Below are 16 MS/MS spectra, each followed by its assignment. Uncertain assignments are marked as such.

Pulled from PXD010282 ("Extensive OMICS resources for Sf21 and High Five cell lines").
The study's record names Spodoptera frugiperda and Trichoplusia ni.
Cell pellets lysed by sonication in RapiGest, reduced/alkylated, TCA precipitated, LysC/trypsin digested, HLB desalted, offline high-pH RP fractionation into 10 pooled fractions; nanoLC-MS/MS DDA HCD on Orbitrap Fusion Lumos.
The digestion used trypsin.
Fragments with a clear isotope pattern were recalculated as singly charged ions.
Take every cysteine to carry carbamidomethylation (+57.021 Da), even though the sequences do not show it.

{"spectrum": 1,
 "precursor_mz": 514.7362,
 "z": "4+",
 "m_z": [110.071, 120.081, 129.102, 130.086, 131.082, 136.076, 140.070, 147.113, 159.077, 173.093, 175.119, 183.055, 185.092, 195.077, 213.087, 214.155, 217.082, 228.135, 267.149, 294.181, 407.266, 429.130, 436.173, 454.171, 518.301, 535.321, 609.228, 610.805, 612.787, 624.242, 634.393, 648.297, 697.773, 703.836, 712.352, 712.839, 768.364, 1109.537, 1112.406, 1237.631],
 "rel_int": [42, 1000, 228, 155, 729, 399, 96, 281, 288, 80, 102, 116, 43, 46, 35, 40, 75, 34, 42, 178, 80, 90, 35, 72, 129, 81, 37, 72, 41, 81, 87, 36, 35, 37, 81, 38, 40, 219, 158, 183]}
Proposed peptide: SAETDEADALAYFVQLFK with a calcium ion in place of two protons (+37.947 Da) (unlocalised), low
Neutral mass: 2054.916 Da
Ions assigned:
147.113: y1
294.181: y2
407.266: y3
535.321: y4
634.393: y5
712.352: y12²⁺
159.077: b2
1112.406: b11
129.102: y1-H2O
130.086: y1-NH3
518.301: y4-NH3
703.836: y12-NH3²⁺
768.364: y13-NH3²⁺
131.082: a2
217.082: int(TD)
228.135: int(VQ)
120.081: immonium F
136.076: immonium Y

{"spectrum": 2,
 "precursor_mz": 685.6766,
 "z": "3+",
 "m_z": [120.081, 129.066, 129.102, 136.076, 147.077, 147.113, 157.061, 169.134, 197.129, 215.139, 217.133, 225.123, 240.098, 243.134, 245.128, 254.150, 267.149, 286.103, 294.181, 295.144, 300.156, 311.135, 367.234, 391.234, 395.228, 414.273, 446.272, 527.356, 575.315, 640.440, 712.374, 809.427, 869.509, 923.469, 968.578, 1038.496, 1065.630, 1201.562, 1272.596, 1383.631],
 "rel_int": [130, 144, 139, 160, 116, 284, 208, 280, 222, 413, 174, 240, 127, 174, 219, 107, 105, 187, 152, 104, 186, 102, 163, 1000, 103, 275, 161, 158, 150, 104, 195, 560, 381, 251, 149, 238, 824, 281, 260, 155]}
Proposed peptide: ELGLIEQAYDNPHEALSR, high
Modified residues: none; Bond coverage: 10 of 17; Neutral mass: 2054.008 Da; Peptide ends: one end was not made by the enzyme; Residues whose order the peaks leave open: E1-L2, L4-Q7, A15-R18
Ions assigned:
446.272: y4
575.315: y5
712.374: y6
809.427: y7
923.469: y8
1038.496: y9
1201.562: y10
1272.596: y11
243.134: b2
300.156: b3
1383.631: y12-NH3
225.123: b2-H2O
395.228: b4-H2O
215.139: a2
136.076: immonium Y

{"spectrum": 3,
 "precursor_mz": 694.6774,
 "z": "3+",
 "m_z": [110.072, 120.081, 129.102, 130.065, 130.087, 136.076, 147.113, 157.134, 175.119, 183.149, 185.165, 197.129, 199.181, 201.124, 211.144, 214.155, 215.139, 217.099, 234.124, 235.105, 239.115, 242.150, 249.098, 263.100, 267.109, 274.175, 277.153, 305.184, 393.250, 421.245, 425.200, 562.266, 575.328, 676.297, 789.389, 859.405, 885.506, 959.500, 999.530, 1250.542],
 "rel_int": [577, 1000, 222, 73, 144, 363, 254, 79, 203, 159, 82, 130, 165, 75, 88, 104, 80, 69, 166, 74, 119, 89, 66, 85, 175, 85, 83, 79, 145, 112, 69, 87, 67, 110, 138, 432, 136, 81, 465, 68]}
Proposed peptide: FN[Deamidated]TYLNDTLPIINHYDK, fairly high
Modified residues: deamidation on N2; Bond coverage: 7 of 16; Neutral mass: 2081.010 Da; Residues whose order the peaks leave open: F1-N2, T3-L9, P10-I11, Y15-D16
Ions assigned:
147.113: y1
425.200: y3
562.266: y4
676.297: y5
789.389: y6
999.530: y8
263.100: b2
129.102: y1-H2O
130.087: y1-NH3
235.105: a2
183.149: int(LP-CO)
197.129: int(TL-H2O)
211.144: int(LP)
215.139: int(TL)
277.153: int(YL)
575.328: int(PIINH)
110.072: immonium H
120.081: immonium F
136.076: immonium Y

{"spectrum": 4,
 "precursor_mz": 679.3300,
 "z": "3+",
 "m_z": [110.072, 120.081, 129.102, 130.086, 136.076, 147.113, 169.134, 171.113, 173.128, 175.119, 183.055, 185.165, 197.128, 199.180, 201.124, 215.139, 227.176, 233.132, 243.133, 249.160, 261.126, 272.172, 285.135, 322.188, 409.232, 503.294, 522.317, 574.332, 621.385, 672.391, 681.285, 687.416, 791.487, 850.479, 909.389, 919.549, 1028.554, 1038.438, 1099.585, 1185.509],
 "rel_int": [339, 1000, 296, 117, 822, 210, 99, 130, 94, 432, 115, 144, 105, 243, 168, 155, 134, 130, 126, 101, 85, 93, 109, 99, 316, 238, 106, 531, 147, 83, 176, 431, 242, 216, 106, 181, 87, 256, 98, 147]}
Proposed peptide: ALHDEDIDEFYLATNIR picked at isotope +1, high
Modified residues: none; Bond coverage: 9 of 16; Neutral mass: 2034.968 Da (M+1 peak); Residues whose order the peaks leave open: A1-H3, D4-D6, I7-D8, T14-I16
Ions assigned:
175.119: y1
503.294: y4
574.332: y5
687.416: y6
850.479: y7
322.188: b3
681.285: b6
909.389: b8
1038.438: b9
1185.509: b10
110.072: immonium H
120.081: immonium F
136.076: immonium Y

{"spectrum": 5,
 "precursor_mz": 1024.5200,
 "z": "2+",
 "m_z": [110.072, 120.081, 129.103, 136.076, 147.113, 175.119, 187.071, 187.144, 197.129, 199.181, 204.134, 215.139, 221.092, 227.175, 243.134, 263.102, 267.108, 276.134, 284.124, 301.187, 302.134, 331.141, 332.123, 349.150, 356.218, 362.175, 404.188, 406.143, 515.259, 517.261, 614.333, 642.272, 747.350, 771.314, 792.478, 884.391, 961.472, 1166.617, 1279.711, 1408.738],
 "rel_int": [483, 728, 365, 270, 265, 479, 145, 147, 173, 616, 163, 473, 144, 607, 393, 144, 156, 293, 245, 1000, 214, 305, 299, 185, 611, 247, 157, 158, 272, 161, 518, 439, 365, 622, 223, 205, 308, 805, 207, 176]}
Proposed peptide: LLELEGEGMLTITESEPGK picked at isotope +2, fairly high
Modified residues: none; Bond coverage: 7 of 18; Neutral mass: 2047.025 Da (M+2 peak); Residues whose order the peaks leave open: L4-I12, T13-E14, S15-E16
Ions assigned:
147.113: y1
204.134: y2
301.187: y3
517.261: y5
747.350: y7
227.175: b2
356.218: b3
129.103: y1-H2O
199.181: a2
284.124: int(EPG)

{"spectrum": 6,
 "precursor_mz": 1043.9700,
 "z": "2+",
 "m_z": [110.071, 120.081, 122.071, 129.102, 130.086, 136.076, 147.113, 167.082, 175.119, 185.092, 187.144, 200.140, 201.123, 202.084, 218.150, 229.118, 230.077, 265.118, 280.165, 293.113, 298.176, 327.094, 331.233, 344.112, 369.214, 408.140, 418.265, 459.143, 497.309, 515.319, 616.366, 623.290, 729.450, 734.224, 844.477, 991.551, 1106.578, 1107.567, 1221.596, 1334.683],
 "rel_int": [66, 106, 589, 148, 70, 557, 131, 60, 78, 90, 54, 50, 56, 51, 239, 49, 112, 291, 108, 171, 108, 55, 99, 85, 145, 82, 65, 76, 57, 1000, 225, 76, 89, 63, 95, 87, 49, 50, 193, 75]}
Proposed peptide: YEDNNDLDDFDLTPSIAK picked at isotope +2, high
Modified residues: none; Bond coverage: 14 of 17; Neutral mass: 2085.925 Da (M+2 peak); Residues whose order the peaks leave open: Y1-E2, N4-D6
Ions assigned:
147.113: y1
218.150: y2
331.233: y3
418.265: y4
515.319: y5
616.366: y6
729.450: y7
844.477: y8
991.551: y9
1106.578: y10
1221.596: y11
1334.683: y12
293.113: b2
408.140: b3
129.102: y1-H2O
130.086: y1-NH3
200.140: y2-H2O
201.123: y2-NH3
497.309: y5-H2O
734.224: b6-NH3
265.118: a2
167.082: int(PS-H2O)
185.092: int(PS)
202.084: int(DN-CO)
229.118: int(DL)
230.077: int(DN)
280.165: int(PSI-H2O)
298.176: int(PSI)
369.214: int(PSIA)
459.143: int(DNND)
120.081: immonium F
136.076: immonium Y

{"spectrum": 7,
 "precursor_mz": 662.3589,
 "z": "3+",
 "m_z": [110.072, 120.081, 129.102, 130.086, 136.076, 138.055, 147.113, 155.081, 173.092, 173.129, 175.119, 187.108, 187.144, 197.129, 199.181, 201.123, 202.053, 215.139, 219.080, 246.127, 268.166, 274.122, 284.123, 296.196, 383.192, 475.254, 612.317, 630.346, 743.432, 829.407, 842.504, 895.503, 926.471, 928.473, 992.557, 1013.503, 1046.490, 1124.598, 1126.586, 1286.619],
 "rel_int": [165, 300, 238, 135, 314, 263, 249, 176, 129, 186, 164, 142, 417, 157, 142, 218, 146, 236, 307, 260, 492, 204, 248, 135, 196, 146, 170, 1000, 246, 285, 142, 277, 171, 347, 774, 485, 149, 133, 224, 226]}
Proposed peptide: ATLLSVLCLSGSGLHGEAAK picked at isotope +1, fairly high
Modified residues: only the fixed ones; Bond coverage: 8 of 19; Neutral mass: 1984.055 Da (M+1 peak); Residues whose order the peaks leave open: A1-T2, L3-L7, G11-L14, G16-A19
Ions assigned:
147.113: y1
475.254: y5
612.317: y6
926.471: y10
1013.503: y11
1126.586: y12
1286.619: y13
173.092: b2
129.102: y1-H2O
130.086: y1-NH3
201.123: y2-NH3
155.081: b2-H2O
268.166: b3-H2O
110.072: immonium H

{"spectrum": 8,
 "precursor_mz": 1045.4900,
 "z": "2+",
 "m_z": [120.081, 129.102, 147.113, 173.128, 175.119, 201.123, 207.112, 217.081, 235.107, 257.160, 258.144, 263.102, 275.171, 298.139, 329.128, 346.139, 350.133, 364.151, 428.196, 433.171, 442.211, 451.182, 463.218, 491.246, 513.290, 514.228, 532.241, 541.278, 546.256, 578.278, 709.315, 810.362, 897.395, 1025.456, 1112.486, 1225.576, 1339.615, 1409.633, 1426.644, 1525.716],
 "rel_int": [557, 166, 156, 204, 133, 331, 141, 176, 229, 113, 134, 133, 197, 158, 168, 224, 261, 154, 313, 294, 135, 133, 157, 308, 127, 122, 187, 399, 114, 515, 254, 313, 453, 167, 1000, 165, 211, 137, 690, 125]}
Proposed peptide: LSFDTVSNISQSTMSSEQK picked at isotope +1, high
Modified residues: none; Bond coverage: 15 of 18; Neutral mass: 2088.965 Da (M+1 peak); Residues whose order the peaks leave open: L1-S2, F3-D4, S16-E17
Ions assigned:
147.113: y1
275.171: y2
491.246: y4
578.278: y5
709.315: y6
810.362: y7
897.395: y8
1025.456: y9
1112.486: y10
1225.576: y11
1339.615: y12
1426.644: y13
1525.716: y14
201.123: b2
463.218: b4
129.102: y1-H2O
257.160: y2-H2O
258.144: y2-NH3
546.256: b5-H2O
173.128: a2
207.112: int(SF-CO)
217.081: int(DT)
235.107: int(SF)
263.102: int(FD)
346.139: int(FDT-H2O)
350.133: int(SFD)
364.151: int(FDT)
451.182: int(SFDT)
120.081: immonium F

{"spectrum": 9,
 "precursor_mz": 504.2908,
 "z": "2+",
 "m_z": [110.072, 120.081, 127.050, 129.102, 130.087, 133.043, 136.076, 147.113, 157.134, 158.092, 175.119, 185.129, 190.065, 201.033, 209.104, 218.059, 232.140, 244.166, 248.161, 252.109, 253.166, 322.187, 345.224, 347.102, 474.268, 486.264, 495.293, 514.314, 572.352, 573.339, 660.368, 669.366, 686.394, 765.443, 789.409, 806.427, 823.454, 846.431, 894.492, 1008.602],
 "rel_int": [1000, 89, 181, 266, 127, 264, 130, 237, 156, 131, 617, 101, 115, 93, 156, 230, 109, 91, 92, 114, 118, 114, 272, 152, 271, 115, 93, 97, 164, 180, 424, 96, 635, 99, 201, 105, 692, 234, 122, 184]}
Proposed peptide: LAHNNLIGR, high
Modified residues: none; Bond coverage: 7 of 8; Neutral mass: 1006.567 Da; Peptide ends: one end was not made by the enzyme; Residues whose order the peaks leave open: N5-L6
Ions assigned:
175.119: y1
232.140: y2
345.224: y3
572.352: y5
686.394: y6
823.454: y7
894.492: y8
185.129: b2
322.187: b3
158.092: y1-NH3
669.366: y6-NH3
806.427: y7-NH3
157.134: a2
209.104: int(AH)
252.109: int(HN)
110.072: immonium H

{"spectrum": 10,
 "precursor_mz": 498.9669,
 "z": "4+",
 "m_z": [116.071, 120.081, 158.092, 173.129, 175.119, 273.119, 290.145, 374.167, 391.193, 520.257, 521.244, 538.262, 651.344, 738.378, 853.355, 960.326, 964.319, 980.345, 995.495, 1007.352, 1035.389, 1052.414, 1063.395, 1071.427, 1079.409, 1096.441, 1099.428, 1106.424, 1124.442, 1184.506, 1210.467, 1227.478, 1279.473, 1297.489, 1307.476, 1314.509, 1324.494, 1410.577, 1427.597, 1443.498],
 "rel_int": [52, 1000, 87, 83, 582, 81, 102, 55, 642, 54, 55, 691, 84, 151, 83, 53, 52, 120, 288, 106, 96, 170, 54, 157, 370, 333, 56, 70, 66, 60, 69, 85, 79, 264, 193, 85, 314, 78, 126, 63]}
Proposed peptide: QDLGQCPSTVMSLFTDR + a calcium ion in place of two protons (+37.947 Da) (site open), low
Neutral mass: 1991.838 Da
Ions assigned:
175.119: y1
290.145: y2
391.193: y3
538.262: y4
651.344: y5
738.378: y6
1124.442: b10
158.092: y1-NH3
273.119: y2-NH3
374.167: y3-NH3
1007.352: b9-H2O
1106.424: b10-H2O
1324.494: b12-H2O
1096.441: a10
120.081: immonium F

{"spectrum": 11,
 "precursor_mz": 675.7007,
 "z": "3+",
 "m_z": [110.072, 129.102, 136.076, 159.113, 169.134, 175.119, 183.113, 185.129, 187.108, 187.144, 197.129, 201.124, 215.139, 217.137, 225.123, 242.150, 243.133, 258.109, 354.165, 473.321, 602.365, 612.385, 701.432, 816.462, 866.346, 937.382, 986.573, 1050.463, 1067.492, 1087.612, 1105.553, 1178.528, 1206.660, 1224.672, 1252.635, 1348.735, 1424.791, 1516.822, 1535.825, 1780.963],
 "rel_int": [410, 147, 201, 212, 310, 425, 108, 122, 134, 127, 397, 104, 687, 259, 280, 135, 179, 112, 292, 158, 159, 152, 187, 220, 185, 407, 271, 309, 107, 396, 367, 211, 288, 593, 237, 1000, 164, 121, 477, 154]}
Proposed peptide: ELEVQTVHTGIDVEAVKR picked at isotope +2, high
Modified residues: none; Bond coverage: 10 of 17; Neutral mass: 2024.080 Da (M+2 peak); Residues whose order the peaks leave open: E1-L2, E3-Q5, T6-V7, G10-I11, A15-K17
Ions assigned:
175.119: y1
473.321: y4
602.365: y5
701.432: y6
816.462: y7
986.573: y9
1087.612: y10
1224.672: y11
1424.791: y13
1780.963: y16
243.133: b2
1206.660: y11-H2O
1535.825: y14-NH3
225.123: b2-H2O
354.165: b3-H2O
215.139: a2
183.113: int(TV-H2O)
201.124: int(TV)
110.072: immonium H

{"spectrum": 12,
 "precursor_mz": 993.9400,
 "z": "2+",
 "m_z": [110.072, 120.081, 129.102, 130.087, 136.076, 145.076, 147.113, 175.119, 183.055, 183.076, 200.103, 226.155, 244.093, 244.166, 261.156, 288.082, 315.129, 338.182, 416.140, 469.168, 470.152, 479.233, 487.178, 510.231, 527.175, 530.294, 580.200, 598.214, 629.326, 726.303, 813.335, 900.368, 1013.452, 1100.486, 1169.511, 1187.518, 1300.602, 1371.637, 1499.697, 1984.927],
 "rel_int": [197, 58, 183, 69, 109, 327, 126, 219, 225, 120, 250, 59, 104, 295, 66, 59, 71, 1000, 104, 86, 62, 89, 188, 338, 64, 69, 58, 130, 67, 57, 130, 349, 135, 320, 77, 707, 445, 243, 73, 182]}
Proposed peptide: AQN[Deamidated]GDQALSSLSSTDGDYR picked at isotope +1, fairly high
Modified residues: deamidation on N3; Bond coverage: 14 of 18; Neutral mass: 1985.865 Da (M+1 peak); Residues whose order the peaks leave open: A1-Q2, G4-D5, T14-D15, G16-D17
Ions assigned:
175.119: y1
338.182: y2
510.231: y4
726.303: y6
813.335: y7
900.368: y8
1013.452: y9
1100.486: y10
1187.518: y11
1300.602: y12
1371.637: y13
1499.697: y14
200.103: b2
315.129: b3
487.178: b5
1169.511: y11-H2O
183.076: b2-NH3
469.168: b5-H2O
470.152: b5-NH3
598.214: b6-NH3
244.093: int(QN[Deamidated])
288.082: int(N[Deamidated]GD)
416.140: int(QN[Deamidated]GD)
136.076: immonium Y

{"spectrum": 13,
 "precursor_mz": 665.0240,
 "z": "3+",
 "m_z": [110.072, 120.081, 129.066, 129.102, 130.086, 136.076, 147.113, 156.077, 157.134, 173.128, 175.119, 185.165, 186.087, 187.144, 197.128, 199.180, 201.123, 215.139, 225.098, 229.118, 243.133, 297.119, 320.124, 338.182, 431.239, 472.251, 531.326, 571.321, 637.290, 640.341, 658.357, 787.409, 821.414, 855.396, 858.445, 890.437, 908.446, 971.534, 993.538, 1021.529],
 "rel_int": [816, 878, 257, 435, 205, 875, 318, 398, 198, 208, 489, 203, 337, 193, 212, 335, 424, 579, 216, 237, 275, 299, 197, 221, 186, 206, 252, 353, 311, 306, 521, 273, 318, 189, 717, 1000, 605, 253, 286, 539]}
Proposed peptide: RTDVVSYSLLAEINHFK picked at isotope +1, high
Modified residues: none; Bond coverage: 10 of 16; Neutral mass: 1992.050 Da (M+1 peak); Residues whose order the peaks leave open: R1-V4, E12-N14, H15-F16
Ions assigned:
147.113: y1
431.239: y3
787.409: y6
858.445: y7
971.534: y8
472.251: b4
571.321: b5
658.357: b6
821.414: b7
908.446: b8
1021.529: b9
129.102: y1-H2O
130.086: y1-NH3
640.341: b6-H2O
890.437: b8-H2O
993.538: a9
173.128: int(SL-CO)
201.123: int(SL)
215.139: int(EI-CO)
243.133: int(EI)
110.072: immonium H
120.081: immonium F
136.076: immonium Y

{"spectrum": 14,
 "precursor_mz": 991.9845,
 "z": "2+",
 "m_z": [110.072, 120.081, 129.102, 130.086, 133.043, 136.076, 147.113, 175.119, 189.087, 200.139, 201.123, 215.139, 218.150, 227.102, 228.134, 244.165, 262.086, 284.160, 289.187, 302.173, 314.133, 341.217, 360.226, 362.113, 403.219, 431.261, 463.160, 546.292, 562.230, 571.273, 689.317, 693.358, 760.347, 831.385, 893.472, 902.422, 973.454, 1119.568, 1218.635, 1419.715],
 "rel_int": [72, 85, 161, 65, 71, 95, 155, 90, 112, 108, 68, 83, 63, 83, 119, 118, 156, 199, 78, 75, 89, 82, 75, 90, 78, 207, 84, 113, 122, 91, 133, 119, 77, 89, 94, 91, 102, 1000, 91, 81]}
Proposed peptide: TSITCSNVPESLFDAAAAK picked at isotope +1, high
Modified residues: only the fixed ones; Bond coverage: 14 of 18; Neutral mass: 1981.954 Da (M+1 peak); Residues whose order the peaks leave open: T1-S2, S6-N7, P9-E10, S11-L12
Ions assigned:
147.113: y1
218.150: y2
289.187: y3
360.226: y4
431.261: y5
546.292: y6
693.358: y7
893.472: y9
1119.568: y11
1218.635: y12
1419.715: y14
189.087: b2
302.173: b3
403.219: b4
129.102: y1-H2O
130.086: y1-NH3
200.139: y2-H2O
201.123: y2-NH3
284.160: b3-H2O
215.139: int(IT)
227.102: int(PE)
262.086: int(TC)
314.133: int(PES)
362.113: int(CSN)
463.160: int(TCSN)
689.317: int(PESLFD)
120.081: immonium F
133.043: immonium C(cam)

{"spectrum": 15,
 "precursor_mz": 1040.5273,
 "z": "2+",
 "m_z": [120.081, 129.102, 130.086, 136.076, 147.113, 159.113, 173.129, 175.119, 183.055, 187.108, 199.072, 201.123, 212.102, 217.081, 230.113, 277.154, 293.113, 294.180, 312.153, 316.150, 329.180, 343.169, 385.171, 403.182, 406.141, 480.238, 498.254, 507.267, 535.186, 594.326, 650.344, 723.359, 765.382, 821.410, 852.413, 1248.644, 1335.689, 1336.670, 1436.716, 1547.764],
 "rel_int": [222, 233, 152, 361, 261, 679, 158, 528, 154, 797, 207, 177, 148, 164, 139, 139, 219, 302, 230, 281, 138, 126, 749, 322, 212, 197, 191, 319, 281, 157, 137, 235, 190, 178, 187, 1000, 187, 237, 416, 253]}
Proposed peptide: SVESIQTSPSLVEENSVFK, high
Modified residues: none; Bond coverage: 11 of 18; Neutral mass: 2079.040 Da; Peptide ends: one end was not made by the enzyme; Residues whose order the peaks leave open: S1-V2, I5-Q6, P9-V12, N15-V17
Ions assigned:
147.113: y1
294.180: y2
594.326: y5
723.359: y6
852.413: y7
1248.644: y11
1335.689: y12
1436.716: y13
187.108: b2
316.150: b3
403.182: b4
129.102: y1-H2O
130.086: y1-NH3
277.154: y2-NH3
1547.764: y14-NH3
385.171: b4-H2O
498.254: b5-H2O
159.113: a2
173.129: int(SI-CO)
199.072: int(ES-H2O)
201.123: int(SI)
212.102: int(QT-H2O)
217.081: int(ES)
230.113: int(QT)
329.180: int(SIQ)
120.081: immonium F

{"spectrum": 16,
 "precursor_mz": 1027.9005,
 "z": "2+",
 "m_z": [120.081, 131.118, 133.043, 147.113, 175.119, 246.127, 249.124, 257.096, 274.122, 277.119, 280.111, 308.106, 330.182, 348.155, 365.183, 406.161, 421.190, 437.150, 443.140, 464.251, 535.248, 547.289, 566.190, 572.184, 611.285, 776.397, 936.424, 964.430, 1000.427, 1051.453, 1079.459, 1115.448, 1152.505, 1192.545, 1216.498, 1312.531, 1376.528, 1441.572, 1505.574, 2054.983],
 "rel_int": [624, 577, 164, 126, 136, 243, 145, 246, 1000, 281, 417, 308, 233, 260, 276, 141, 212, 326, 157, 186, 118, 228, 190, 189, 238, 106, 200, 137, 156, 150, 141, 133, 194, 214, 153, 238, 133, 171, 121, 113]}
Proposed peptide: ICFEECTDCTQM[Oxidation]VW[Dioxidation]K, fairly high
Modified residues: oxidation on M12 and dioxidation on W14; Bond coverage: 11 of 14; Neutral mass: 2053.786 Da; Residues whose order the peaks leave open: I1-C2, C9-Q11
Ions assigned:
147.113: y1
365.183: y2
464.251: y3
611.285: y4
1000.427: y7
1115.448: y8
1216.498: y9
1376.528: y10
1505.574: y11
274.122: b2
421.190: b3
348.155: y2-NH3
547.289: y4-CH4SO
776.397: y6-CH4SO
936.424: y7-CH4SO
1051.453: y8-CH4SO
1152.505: y9-CH4SO
1312.531: y10-CH4SO
1441.572: y11-CH4SO
246.127: a2
249.124: int(FE-CO)
277.119: int(FE)
280.111: int(CF-CO)
308.106: int(CF)
406.161: int(FEE)
437.150: int(CFE)
566.190: int(CFEE)
120.081: immonium F
133.043: immonium C(cam)